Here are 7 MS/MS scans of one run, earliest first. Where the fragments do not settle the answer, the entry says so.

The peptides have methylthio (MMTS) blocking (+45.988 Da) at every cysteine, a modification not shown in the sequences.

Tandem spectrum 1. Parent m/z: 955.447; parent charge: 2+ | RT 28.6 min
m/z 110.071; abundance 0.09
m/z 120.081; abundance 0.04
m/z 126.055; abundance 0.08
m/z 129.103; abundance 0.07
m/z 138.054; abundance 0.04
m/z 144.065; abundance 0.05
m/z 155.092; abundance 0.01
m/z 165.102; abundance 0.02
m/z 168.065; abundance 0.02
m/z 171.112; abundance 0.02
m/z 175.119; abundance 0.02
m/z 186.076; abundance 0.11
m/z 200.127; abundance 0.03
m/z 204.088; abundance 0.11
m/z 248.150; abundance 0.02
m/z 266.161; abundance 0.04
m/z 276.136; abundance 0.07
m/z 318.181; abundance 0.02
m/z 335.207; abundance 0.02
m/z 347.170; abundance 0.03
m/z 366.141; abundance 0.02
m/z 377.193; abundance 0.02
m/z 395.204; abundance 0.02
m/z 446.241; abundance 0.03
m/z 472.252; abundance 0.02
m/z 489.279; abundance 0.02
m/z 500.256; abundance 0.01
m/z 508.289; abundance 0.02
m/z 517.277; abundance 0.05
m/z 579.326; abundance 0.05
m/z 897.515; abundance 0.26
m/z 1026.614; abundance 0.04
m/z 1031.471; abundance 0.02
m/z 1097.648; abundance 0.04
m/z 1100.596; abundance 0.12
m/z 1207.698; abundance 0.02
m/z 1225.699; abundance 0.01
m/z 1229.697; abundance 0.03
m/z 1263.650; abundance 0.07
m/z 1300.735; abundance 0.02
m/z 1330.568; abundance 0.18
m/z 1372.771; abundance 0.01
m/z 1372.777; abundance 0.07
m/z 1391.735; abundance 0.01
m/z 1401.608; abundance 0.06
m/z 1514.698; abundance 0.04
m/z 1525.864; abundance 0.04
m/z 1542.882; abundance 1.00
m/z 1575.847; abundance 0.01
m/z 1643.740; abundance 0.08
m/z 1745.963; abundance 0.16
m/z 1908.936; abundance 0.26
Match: HKELAPSDENWYYTR picked at isotope +1 (0.90)
Backbone bonds with an ion: 6 of 14 | Protein match: Small ribosomal subunit protein eS19 (RPS19, A0AAD8CJZ6) | Location: 42-56
What each peak is:
ion	m/z
imm H	110.071
y1	175.119
b2-H2O	248.150
b2	266.161
b3-H2O	377.193
b3	395.204
b4	508.289
b5	579.326
y7	1031.471
y10	1330.568
y11	1401.608
y12	1514.698
y13	1643.740

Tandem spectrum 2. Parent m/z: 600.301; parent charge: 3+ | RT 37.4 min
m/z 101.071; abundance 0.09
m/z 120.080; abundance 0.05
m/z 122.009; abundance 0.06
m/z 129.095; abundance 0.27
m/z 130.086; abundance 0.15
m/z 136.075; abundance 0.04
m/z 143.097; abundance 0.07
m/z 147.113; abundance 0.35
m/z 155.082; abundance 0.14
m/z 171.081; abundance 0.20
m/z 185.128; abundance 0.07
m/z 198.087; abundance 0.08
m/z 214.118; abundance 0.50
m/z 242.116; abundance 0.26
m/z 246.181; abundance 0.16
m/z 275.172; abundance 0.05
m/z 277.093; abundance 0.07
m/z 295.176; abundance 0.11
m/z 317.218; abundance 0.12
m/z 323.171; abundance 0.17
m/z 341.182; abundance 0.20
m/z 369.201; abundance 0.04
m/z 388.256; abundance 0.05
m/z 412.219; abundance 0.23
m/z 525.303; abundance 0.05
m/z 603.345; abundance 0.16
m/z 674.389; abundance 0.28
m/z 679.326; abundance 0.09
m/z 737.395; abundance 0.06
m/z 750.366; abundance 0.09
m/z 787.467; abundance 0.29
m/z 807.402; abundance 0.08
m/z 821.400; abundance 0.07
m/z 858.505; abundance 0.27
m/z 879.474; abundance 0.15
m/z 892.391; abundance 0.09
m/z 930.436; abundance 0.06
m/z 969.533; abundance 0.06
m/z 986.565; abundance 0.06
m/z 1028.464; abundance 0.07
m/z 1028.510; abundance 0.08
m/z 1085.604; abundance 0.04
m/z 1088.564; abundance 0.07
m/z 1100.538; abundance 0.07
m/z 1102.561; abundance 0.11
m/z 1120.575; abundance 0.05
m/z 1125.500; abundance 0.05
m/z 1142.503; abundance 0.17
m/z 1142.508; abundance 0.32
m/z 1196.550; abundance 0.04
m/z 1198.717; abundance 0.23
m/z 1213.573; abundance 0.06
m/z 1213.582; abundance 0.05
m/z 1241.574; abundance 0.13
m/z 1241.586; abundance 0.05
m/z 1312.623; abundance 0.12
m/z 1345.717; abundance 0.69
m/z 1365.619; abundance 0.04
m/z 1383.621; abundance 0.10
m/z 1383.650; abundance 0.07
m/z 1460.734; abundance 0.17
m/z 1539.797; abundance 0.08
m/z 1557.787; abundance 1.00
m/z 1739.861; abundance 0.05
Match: ST(-h2o)APDTRPVAAACNVAVK (0.45) / S(-h2o)TAPDTRPVAAACNVAVK (0.30) / STAPD(-h2o)TRPVAAACNVAVK (0.05)
Protein match: Vitellogenin-like (AOXY_G13922, A0AAD8G1Q3) | Location: 597-614
What each peak is, assuming the first:
ion	m/z
y1-NH3	130.086
y1	147.113
int T(-h2o)A	155.082
a3	214.118
b3	242.116
y2	246.181
y3	317.218
y6	679.326
y7	750.366
y8	821.400
y11	1088.564
b12-H2O	1102.561
b12	1120.575
y13	1345.717
b14	1383.621
y14	1460.734
y15	1557.787

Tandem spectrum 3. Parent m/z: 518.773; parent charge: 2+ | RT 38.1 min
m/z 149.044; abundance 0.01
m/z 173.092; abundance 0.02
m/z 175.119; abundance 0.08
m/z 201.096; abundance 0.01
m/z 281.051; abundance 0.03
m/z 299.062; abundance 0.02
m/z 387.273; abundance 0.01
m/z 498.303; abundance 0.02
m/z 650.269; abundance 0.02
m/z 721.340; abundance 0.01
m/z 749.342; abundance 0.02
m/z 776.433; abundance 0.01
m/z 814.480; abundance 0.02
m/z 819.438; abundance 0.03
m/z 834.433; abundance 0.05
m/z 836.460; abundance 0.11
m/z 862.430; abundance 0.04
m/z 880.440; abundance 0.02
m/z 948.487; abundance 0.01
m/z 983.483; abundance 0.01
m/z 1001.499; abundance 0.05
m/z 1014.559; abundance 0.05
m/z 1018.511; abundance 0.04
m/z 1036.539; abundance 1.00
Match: AEGLQEVLR plus a sodium ion in place of a proton (+21.982 Da), site not determined (0.90)
What each peak is:
ion	m/z
a2	173.092
y1	175.119
y3	387.273
b6	650.269
b7	749.342
y7-NH3	819.438
a8	834.433
y7	836.460
b8	862.430
y8-NH3	948.487
precursor	1036.539

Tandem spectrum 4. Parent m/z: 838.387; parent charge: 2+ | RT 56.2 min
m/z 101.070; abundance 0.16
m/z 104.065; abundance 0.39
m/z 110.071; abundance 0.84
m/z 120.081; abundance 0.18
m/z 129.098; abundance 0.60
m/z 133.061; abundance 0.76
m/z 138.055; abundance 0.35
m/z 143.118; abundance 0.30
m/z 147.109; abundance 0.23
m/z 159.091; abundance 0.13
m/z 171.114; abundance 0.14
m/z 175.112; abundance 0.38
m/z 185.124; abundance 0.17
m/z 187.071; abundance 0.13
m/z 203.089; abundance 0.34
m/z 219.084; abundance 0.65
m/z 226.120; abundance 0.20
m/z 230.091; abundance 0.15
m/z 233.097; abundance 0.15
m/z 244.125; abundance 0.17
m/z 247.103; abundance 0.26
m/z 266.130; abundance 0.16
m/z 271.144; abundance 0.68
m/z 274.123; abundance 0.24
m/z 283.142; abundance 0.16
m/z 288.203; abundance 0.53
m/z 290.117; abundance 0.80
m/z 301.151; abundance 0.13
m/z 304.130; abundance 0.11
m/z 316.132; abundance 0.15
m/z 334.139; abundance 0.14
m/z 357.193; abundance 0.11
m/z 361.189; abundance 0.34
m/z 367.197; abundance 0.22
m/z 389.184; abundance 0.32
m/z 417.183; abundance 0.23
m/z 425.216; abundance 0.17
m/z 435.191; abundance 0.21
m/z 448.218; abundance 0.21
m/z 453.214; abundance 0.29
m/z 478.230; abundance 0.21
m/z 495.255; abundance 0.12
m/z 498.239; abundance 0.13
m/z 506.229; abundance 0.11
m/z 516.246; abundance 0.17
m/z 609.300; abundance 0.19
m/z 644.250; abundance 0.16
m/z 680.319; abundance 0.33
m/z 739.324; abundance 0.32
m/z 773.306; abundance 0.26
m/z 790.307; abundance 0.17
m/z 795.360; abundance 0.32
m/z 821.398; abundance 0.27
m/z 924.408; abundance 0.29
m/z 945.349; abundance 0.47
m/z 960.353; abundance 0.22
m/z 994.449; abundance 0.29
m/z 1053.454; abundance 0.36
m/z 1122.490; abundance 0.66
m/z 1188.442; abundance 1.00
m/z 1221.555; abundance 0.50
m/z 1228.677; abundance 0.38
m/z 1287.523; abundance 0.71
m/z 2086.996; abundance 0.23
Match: DSLHVEGDWTMDIR picked at isotope +2 (0.70)
What each peak is:
ion	m/z
imm H	110.071
imm W	159.091
y2	288.203
a4	425.216
b4	453.214
y6	821.398
y9	1122.490
y10	1221.555

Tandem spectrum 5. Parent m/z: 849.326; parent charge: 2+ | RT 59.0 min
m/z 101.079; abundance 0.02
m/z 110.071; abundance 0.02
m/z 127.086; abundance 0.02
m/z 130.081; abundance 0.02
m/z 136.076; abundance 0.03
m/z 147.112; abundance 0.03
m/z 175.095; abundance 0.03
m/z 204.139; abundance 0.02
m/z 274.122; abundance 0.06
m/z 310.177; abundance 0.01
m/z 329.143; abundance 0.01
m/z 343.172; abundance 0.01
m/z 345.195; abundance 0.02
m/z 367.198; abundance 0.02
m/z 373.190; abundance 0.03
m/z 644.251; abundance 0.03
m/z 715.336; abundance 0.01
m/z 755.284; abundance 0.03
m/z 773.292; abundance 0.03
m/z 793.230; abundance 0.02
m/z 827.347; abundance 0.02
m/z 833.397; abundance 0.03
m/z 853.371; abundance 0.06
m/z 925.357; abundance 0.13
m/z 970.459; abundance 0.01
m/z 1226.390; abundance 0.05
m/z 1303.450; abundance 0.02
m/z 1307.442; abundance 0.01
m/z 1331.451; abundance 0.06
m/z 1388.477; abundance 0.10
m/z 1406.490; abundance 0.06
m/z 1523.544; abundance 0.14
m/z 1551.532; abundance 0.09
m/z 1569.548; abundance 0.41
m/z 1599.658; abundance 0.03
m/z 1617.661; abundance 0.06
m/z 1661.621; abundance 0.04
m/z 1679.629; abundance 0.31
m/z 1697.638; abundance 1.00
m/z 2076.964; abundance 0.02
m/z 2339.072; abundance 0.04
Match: AMAVVGWGDECQGYK, carrying a calcium ion in place of two protons (+37.947 Da) at an undetermined site (0.90)
Protein match: Vitellogenin (EOD39_12989, A0A662YPP2) | Location: 1225-1239
What each peak is:
ion	m/z
imm Y	136.076
y1	147.112
b3	274.122
y2	310.177
a4	345.195
y3	367.198
b4	373.190
y5	644.251
y6-H2O	755.284
y6	773.292
b9	925.357
y10	1226.390
a12	1303.450
y11-H2O	1307.442
b12	1331.451
b13	1388.477
a14	1523.544
b14	1551.532
precursor	1697.638

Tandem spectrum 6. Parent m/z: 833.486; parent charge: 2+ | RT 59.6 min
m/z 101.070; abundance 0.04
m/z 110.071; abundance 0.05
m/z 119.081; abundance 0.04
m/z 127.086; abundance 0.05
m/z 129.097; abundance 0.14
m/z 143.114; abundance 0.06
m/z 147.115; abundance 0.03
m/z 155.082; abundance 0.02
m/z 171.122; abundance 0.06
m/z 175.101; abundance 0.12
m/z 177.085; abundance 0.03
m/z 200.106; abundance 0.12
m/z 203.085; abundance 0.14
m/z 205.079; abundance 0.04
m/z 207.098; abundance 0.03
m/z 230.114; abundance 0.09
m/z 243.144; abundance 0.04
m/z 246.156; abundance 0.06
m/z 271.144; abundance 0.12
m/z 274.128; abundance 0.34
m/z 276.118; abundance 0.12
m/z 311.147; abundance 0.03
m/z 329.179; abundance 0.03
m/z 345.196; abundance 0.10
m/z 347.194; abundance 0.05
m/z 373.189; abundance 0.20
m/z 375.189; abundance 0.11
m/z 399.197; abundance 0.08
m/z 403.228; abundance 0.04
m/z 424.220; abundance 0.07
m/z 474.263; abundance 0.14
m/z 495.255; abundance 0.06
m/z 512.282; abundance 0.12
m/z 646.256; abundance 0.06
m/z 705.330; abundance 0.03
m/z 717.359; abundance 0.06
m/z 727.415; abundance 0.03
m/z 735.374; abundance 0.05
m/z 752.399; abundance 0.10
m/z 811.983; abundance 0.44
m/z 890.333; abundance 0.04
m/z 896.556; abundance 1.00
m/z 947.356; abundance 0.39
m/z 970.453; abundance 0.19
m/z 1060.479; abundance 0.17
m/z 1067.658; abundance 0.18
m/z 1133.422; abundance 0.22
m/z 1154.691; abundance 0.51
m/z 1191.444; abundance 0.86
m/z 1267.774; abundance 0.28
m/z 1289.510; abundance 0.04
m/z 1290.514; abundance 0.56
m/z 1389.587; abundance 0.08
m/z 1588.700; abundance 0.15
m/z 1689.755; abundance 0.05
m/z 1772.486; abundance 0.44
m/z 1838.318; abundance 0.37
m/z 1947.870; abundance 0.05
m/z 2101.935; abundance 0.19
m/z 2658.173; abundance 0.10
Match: GAAAQLSK(carb)PLLVAEVR (0.90)
Backbone bonds with an ion: 8 of 15
What each peak is:
ion	m/z
a2	101.070
b3	200.106
a4	243.144
b4	271.144
b5	399.197
y3	403.228
y4	474.263
b6-NH3	495.255
b6	512.282
b8-H2O	752.399
y8	896.556
y9	1067.658
y10	1154.691
y11	1267.774

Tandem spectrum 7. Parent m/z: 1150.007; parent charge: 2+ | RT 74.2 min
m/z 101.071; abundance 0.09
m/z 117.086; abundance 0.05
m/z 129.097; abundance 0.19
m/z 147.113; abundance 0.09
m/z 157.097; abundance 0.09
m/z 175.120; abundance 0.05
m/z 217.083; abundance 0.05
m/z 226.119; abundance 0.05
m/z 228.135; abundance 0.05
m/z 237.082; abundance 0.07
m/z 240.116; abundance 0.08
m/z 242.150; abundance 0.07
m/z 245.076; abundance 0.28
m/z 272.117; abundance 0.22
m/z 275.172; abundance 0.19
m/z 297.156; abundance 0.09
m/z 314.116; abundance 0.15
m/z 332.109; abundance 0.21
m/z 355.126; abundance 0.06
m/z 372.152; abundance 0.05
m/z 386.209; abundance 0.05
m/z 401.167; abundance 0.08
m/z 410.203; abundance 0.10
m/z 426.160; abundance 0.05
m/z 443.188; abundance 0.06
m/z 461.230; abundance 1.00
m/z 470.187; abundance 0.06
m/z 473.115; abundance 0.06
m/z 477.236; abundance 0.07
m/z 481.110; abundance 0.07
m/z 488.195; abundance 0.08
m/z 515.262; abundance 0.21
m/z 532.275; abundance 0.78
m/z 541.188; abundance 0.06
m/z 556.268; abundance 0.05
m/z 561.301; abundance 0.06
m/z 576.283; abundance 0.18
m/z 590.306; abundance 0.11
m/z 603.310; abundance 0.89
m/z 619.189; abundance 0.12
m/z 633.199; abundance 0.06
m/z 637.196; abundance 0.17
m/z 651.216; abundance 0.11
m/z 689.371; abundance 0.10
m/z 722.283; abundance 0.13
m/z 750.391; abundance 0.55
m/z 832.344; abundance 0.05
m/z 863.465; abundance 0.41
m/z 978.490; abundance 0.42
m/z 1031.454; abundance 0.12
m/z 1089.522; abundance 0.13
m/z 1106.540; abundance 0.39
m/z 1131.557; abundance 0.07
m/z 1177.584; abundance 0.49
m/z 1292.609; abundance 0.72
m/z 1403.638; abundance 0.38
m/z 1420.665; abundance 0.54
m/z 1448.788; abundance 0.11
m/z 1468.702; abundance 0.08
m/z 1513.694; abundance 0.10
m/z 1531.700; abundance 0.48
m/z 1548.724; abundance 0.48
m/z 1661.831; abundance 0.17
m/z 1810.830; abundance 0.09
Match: GVDESCIQQDAQDLFAAGEQK picked at isotope +1 (0.99)
Backbone bonds with an ion: 17 of 20
What each peak is:
ion	m/z
imm Q	101.071
y1	147.113
b2	157.097
int ES	217.083
int IQ	242.150
int DE	245.076
y2	275.172
int DES	332.109
int QQD	372.152
y3-H2O	386.209
b4	401.167
int QQDA	443.188
y4	461.230
b5-H2O	470.187
b5	488.195
y5	532.275
y6	603.310
b6-H2O	619.189
b6	637.196
y7	750.391
y8	863.465
y9	978.490
y10-NH3	1089.522
y10	1106.540
y11	1177.584
y12	1292.609
y13-NH3	1403.638
y13	1420.665
y14-NH3	1531.700
y14	1548.724
y15	1661.831
y16	1810.830

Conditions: Material from Acipenser baerii was analysed. The peptides come from proteins digested with trypsin. Spectra from Orbitrap Exploris 480.